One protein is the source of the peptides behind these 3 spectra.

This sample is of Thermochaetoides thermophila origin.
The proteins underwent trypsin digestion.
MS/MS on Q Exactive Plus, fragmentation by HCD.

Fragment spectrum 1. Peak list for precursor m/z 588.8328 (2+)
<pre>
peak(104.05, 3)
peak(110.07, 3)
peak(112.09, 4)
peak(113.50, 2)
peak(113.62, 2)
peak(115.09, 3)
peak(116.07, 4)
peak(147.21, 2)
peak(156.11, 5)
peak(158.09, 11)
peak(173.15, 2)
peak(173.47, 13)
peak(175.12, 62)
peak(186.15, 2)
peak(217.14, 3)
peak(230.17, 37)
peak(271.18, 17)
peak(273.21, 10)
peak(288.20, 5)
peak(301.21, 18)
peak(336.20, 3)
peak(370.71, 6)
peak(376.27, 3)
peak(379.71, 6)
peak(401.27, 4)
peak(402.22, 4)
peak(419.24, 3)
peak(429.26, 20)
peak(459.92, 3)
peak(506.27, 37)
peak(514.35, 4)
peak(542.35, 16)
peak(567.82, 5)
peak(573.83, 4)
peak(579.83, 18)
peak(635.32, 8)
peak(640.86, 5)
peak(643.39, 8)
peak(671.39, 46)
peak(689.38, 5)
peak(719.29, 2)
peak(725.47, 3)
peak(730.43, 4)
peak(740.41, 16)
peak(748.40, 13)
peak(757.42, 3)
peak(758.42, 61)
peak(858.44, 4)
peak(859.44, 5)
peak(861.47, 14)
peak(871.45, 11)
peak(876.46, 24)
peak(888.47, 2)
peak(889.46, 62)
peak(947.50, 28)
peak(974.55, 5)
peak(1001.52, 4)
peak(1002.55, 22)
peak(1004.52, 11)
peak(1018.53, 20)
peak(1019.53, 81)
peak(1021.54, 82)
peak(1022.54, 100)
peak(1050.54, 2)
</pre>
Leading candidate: [TMT6plex]-AQLESMLR
Reliability: 99%
Peak identities:
104.05 → M immonium
112.09 → R-NH3 immonium
158.09 → y1-NH3
175.12 → y1
230.17 → intact tag
271.18 → y2-NH3
273.21 → a1
288.20 → y2
301.21 → b1
401.27 → a2
402.22 → y3-NH3
419.24 → y3
429.26 → b2
506.27 → y4
514.35 → a3
542.35 → b3
579.83 → p-H2O 2+
635.32 → y5
643.39 → a4
671.39 → b4
730.43 → a5
740.41 → b5-H2O
748.40 → y6
758.42 → b5
858.44 → y7-H2O
859.44 → y7-NH3
861.47 → a6
871.45 → b6-H2O
876.46 → y7
889.46 → b6
974.55 → a7
1002.55 → b7

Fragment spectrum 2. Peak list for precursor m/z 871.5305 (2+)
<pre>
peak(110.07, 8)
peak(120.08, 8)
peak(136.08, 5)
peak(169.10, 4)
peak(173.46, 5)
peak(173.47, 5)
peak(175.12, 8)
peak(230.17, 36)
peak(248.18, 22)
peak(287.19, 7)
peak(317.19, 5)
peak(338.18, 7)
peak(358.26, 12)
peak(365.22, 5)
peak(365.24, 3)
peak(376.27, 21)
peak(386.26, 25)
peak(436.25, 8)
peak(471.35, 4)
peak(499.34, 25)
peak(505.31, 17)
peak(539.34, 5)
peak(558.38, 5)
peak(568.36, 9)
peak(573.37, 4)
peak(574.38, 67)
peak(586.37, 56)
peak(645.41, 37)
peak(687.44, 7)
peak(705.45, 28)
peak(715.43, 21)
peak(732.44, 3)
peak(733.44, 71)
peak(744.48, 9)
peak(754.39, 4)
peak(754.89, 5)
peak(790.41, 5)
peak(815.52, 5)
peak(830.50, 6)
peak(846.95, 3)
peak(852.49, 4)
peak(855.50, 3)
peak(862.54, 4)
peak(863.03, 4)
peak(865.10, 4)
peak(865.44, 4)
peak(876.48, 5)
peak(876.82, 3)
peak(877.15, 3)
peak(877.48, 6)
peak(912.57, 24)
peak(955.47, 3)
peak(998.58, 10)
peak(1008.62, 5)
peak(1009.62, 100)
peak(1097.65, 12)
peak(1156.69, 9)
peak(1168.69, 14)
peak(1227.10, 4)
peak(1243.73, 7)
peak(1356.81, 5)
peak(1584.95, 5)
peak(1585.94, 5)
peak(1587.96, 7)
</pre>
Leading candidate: [TMT6plex]-GVLSFPPAVAPTK[TMT6plex]
Reliability: 99%
Peak identities:
120.08 → F immonium
169.10 → int PA
230.17 → intact tag
287.19 → b1
358.26 → a2
365.22 → int PPAV
376.27 → y1
386.26 → b2
436.25 → int PPAVA
471.35 → a3
499.34 → b3
505.31 → y8 2+
558.38 → a4
568.36 → b4-H2O
574.38 → y3
586.37 → b4
645.41 → y4
705.45 → a5
715.43 → b5-H2O
733.44 → b5
744.48 → y5
815.52 → y6
830.50 → b6
863.03 → p-NH3 2+
912.57 → y7
998.58 → b8
1009.62 → y8
1097.65 → b9
1156.69 → y9
1168.69 → b10
1243.73 → y10
1356.81 → y11

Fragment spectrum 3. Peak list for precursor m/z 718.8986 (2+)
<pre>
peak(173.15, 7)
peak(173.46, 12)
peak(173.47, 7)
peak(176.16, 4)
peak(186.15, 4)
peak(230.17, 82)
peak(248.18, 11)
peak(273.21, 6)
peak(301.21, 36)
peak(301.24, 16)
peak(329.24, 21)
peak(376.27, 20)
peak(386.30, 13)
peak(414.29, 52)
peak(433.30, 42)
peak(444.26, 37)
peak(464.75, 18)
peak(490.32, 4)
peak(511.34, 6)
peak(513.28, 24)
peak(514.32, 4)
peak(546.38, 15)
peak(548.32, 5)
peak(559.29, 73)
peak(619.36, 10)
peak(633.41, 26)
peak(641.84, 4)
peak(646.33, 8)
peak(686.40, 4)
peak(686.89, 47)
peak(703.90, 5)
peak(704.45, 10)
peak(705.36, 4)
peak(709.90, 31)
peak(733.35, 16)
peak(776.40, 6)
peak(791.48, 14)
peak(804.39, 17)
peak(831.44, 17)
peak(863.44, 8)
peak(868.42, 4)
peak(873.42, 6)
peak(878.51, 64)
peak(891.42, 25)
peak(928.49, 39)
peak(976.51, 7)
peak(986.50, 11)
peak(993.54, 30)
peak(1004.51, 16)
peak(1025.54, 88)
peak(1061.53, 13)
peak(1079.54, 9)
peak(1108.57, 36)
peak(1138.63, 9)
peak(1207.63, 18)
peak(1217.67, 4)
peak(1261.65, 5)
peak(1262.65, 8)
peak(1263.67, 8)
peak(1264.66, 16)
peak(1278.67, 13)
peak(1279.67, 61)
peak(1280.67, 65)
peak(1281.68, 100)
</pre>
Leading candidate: [TMT6plex]-VDDSSASIGK[TMT6plex]
Reliability: 99%
Peak identities:
230.17 → intact tag
301.24 → a1
329.24 → b1
376.27 → y1
433.30 → y2
444.26 → b2
546.38 → y3
559.29 → b3
633.41 → y4
646.33 → b4
704.45 → y5
705.36 → a5
709.90 → p-H2O 2+
733.35 → b5
776.40 → a6
791.48 → y6
804.39 → b6
873.42 → b7-H2O
878.51 → y7
891.42 → b7
976.51 → y8-NH3
986.50 → b8-H2O
993.54 → y8
1004.51 → b8
1061.53 → b9
1108.57 → y9

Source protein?
glycine--tRNA ligase (CTHT_0023340, G0S4S3, Chaetomium thermophilum).

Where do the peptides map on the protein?
AQLESMLR (16-23), GVLSFPPAVAPTK (533-545), VDDSSASIGK (577-586).

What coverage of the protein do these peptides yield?
5% of the sequence (31 out of 664 residues).